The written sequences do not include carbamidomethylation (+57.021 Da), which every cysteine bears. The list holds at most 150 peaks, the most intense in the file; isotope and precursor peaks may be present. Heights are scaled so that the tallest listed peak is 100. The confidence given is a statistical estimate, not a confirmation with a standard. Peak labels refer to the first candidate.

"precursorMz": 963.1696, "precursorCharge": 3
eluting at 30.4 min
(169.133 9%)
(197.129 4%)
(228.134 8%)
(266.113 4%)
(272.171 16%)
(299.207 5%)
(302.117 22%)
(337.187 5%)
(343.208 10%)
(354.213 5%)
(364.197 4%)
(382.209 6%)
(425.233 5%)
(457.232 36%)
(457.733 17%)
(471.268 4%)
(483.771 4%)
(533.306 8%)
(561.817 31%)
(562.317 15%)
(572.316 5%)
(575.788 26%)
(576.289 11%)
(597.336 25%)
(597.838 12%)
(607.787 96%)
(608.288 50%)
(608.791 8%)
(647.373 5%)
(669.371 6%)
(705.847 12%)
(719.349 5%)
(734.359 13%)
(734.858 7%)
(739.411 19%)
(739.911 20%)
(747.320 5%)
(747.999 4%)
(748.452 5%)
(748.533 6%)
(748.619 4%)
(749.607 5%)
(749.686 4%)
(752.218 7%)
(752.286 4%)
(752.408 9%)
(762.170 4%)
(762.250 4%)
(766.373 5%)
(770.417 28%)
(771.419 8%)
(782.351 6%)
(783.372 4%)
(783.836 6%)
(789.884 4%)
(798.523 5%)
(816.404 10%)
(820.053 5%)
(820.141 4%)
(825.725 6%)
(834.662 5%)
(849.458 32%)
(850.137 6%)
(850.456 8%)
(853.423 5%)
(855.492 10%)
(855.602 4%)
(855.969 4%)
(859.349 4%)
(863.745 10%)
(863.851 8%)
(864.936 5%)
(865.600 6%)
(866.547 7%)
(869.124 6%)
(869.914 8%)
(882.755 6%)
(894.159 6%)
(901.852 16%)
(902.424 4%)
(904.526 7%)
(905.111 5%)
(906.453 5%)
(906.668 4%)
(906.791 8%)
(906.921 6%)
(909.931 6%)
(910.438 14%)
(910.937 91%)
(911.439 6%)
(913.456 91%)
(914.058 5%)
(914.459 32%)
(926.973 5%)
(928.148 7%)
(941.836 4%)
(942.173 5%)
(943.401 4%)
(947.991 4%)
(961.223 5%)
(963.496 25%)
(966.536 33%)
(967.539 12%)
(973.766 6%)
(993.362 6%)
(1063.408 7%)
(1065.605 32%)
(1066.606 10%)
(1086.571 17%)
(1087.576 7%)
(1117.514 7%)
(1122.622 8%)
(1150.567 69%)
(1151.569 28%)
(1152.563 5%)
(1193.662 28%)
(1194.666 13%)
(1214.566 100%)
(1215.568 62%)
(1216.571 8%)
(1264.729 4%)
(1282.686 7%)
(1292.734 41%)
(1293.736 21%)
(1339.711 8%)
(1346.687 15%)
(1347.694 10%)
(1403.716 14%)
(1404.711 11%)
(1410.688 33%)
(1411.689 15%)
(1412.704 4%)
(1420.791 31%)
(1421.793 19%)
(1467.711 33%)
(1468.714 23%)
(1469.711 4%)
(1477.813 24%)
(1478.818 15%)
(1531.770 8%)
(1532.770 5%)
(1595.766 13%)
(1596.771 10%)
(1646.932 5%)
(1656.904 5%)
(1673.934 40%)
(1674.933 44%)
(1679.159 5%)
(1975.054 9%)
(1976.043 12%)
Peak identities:
ion	m/z
y2 +PR	272.171
y3 +A	343.208
y4 +Q	471.268
y5 +T	572.316
y6 +M[+15.9949]	719.349
y7 +P	816.404
y8 +P	913.456
y8²⁺	457.232
y10 +GM[+15.9949]	1117.514
y11 +P	1214.566
y11²⁺	607.787
y13 +PV	1410.688
y13²⁺	705.847
y14 +G	1467.711
y14²⁺	734.359
y15 +Q	1595.766
b3 +KAV	299.207
b8	669.371
b9 +T	770.417
b11 +PV	966.536
b11²⁺	483.771
b12 +V	1065.605
b12²⁺	533.306
b13 +G	1122.622
b13²⁺	561.817
b14 +A	1193.662
b14²⁺	597.336
b15 +V	1292.734
b16 +Q	1420.791
b17 +G	1477.813
b17²⁺	739.411
b19 +PV	1673.934
b22 +PGM[+15.9949]	1975.054
y11-CH4SO	1150.567
y11-CH4SO²⁺	575.788
y13-CH4SO	1346.687
y14-CH4SO	1403.716
y15-CH4SO	1531.770
b9-H2O	752.408
b10-H2O	849.458
b10-H2O²⁺	425.233
b19-NH3	1656.904
prec-CH4SO³⁺	941.836
internal PV-CO	169.133
internal PV	197.129
internal VQ	228.134
internal PGM[+15.9949]	302.117
internal VQGP	382.209
y8²⁺ M+1	457.733
b13²⁺ M+1	562.317
y11-CH4SO²⁺ M+1	576.289
b14²⁺ M+1	597.838
y11²⁺ M+1	608.288
y11²⁺ M+2	608.791
y14²⁺ M+1	734.858
b17²⁺ M+1	739.911
b9 M+1	771.419
b10-H2O M+1	850.456
y8 M+1	914.459
prec-CH4SO³⁺ M+1	942.173
b11 M+1	967.539
b12 M+1	1066.606
y11-CH4SO M+1	1151.569
y11-CH4SO M+2	1152.563
b14 M+1	1194.666
y11 M+1	1215.568
y11 M+2	1216.571
b15 M+1	1293.736
y13-CH4SO M+1	1347.694
y14-CH4SO M+1	1404.711
y13 M+1	1411.689
y13 M+2	1412.704
b16 M+1	1421.793
y14 M+1	1468.714
y14 M+2	1469.711
b17 M+1	1478.818
y15-CH4SO M+1	1532.770
y15 M+1	1596.771
b19 M+1	1674.933
b22 M+1	1976.043
Match: KAVQGGGATPVVGAVQGPVPGM[+15.9949]PPM[+15.9949]TQAPR 99%
Chemical formula: C124H207N37O38S2
Calculated mass: 2886.4844 Da
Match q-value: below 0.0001
Protein match: U1 small nuclear ribonucleoprotein A (SNRPA, P09012)
Precursor neutral mass: 2886.487 Da
Stretches of unproven order: K1-V3, Q4-A8, P10-V11, P18-V19, G21-M22, P29-R30

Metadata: Source organism: Homo sapiens. Conditions of this sample: strain: JVM2; material: nuclear protein extract; genotype: BioID2 only (control); treatment: doxycycline 0.1 ug/mL and biotin 50 uM; time: 24 h; extract: streptavidin pull-down of biotinylated proteins. Digestion was done with trypsin. Spectra were acquired by HCD fragmentation; the instrument was Orbitrap Fusion Lumos.